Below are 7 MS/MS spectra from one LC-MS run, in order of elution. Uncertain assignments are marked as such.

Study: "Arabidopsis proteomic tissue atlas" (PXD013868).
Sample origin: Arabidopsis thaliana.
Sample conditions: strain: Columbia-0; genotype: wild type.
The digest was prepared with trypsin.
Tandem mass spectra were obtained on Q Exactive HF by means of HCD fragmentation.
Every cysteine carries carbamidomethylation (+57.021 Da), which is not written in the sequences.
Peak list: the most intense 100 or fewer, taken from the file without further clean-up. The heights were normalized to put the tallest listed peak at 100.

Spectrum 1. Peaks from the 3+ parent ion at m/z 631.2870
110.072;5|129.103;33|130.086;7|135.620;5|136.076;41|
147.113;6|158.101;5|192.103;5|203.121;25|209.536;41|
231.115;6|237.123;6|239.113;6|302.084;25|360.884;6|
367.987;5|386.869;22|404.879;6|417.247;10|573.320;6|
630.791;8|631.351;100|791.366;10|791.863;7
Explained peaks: none made
Candidate sequences: unknown

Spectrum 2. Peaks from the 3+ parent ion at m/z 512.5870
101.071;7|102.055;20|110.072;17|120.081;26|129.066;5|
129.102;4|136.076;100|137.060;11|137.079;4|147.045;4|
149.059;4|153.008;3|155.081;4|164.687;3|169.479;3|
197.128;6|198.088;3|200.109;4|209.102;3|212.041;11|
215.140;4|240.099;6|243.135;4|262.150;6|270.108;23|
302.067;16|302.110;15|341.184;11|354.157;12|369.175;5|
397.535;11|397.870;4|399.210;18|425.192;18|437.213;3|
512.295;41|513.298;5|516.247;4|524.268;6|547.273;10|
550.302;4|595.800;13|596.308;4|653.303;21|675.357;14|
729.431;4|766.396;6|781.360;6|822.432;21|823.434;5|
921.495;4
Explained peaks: none made
Candidate sequences: no peptide assigned

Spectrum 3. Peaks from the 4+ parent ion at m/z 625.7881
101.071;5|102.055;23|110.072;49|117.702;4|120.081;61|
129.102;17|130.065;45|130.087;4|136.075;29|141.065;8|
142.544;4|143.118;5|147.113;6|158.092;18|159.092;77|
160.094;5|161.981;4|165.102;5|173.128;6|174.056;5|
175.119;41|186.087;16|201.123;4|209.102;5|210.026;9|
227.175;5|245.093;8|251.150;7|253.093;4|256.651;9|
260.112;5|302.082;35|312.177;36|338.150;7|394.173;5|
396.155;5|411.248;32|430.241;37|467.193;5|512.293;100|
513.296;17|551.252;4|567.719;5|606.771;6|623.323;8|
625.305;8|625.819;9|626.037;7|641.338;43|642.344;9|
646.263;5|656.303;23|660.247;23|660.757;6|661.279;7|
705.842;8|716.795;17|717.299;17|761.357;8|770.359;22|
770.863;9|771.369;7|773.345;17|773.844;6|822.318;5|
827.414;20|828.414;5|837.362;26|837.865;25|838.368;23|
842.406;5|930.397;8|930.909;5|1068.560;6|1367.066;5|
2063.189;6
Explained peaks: none made
Candidate sequences: no confident match

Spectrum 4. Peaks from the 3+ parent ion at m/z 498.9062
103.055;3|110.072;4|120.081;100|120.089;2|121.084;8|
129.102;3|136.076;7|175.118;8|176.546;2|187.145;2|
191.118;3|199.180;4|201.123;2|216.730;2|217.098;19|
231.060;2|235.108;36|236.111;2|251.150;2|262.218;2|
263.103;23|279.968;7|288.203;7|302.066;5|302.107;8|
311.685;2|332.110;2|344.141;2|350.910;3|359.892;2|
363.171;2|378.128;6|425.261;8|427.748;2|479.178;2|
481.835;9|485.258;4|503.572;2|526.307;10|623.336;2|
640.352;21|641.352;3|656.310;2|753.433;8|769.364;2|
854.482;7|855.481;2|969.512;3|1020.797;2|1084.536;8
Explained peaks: none made
Candidate sequences: unknown
Part of the spectrum fits: FDFDDTLNTHLR, charge 3, m/z 498.57; its peaks: y1+ at 175.118; b2+ at 263.103; y2+ at 288.203; y3+ at 425.261; y4+ at 526.307; y5+ at 640.352; y6+ at 753.433; y7+ at 854.482; y8+ at 969.512; y9+ at 1084.536

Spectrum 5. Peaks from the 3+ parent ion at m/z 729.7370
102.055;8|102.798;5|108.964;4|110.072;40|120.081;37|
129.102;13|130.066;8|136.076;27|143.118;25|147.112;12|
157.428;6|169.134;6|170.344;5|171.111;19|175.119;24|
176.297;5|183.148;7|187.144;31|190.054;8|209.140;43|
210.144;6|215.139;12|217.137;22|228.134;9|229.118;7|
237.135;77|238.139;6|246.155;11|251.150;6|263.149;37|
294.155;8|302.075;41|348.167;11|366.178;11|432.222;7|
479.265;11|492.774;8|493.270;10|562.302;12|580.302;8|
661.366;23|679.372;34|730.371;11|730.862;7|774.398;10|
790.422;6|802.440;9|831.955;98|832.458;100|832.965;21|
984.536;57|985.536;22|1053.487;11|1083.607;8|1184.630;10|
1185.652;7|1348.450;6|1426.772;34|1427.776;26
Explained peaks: E immonium at 102.055; H immonium at 110.072; y1+ at 175.119; a2+ at 187.144; b2+ at 215.139; int HVE-H2O at 348.167; int HVE at 366.178; y8++ at 492.774; y6+ at 774.398; y14++ at 831.955; y14++ M+1 at 832.458; y14++ M+2 at 832.965; y8+ at 984.536; y8+ M+1 at 985.536; y9+ at 1083.607; y12+ at 1426.772; y12+ M+1 at 1427.776
Candidate sequences:
1) LTPGRHVELTVPLEELIDR (75%)

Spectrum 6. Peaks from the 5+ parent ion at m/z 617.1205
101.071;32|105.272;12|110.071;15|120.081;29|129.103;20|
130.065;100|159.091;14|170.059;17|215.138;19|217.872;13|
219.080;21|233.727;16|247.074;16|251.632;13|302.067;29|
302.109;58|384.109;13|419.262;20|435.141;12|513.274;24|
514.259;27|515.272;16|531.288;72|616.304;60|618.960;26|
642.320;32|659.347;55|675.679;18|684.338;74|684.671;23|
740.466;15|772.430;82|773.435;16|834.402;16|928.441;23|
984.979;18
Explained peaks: Q immonium at 101.071; H immonium at 110.071; y1-H2O+ at 129.103; a2+ at 219.080; b2+ at 247.074; y4-H2O+ at 513.274; y4-NH3+ at 514.259; y4+ at 531.288; b16+++ at 618.960; y5-NH3+ at 642.320; y5+ at 659.347; y6+ at 772.430; y6+ M+1 at 773.435
Candidate sequences:
1) DMLSHLHIGDQDLEHLITLQLQQQQK (60%)

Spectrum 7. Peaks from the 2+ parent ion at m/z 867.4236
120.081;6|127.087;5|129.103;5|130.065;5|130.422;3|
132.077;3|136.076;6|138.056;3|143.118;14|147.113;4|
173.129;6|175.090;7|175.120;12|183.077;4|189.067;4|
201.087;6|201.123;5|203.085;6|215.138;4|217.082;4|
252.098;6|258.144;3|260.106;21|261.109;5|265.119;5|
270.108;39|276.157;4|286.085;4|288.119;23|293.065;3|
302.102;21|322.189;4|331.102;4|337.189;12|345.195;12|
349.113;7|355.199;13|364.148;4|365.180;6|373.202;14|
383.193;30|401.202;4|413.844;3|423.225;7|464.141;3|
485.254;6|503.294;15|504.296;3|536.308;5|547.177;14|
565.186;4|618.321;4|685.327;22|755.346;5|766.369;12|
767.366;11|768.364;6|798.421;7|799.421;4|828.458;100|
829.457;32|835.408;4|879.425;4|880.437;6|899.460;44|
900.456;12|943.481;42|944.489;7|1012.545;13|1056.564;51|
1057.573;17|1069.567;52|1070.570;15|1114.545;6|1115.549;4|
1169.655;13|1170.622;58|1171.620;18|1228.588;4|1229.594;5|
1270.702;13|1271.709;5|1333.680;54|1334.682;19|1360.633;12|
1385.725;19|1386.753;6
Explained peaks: none made
Candidate sequences: unknown
Part of the spectrum fits: EASIYTGITIAEYFR, charge 2, m/z 867.44; its peaks: y1+ at 175.120; b2+ at 201.087; b3+ at 288.119; y2+ at 322.189; b4+ at 401.202; y3+ at 485.254; y5+ at 685.327; y7+ at 899.460; y8+ at 1012.545; y9+ at 1069.567; y10+ at 1170.622; y11+ at 1333.680